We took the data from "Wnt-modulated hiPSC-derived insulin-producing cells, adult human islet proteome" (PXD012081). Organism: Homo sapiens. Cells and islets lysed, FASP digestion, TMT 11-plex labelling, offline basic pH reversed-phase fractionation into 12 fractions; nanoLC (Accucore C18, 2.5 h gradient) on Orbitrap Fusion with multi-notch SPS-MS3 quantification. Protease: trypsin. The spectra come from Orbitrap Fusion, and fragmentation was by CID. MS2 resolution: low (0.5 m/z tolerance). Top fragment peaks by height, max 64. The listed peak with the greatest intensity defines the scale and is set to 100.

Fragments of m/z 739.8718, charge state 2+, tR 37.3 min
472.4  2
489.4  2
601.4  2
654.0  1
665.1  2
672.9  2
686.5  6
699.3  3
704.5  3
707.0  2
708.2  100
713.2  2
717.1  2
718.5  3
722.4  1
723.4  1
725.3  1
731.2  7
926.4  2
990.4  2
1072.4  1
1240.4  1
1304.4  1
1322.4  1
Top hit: (tmt)-IEEM(ox)LENAER
Probability correct: 90%
Elemental formula: C58[13C]4H104N15[15N]O23S | Error: +0.3 ppm | Matched intensity: 0% | Backbone bonds with an ion: 0 of 9 | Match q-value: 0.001 | Species: Homo sapiens
Peak identities: no assignments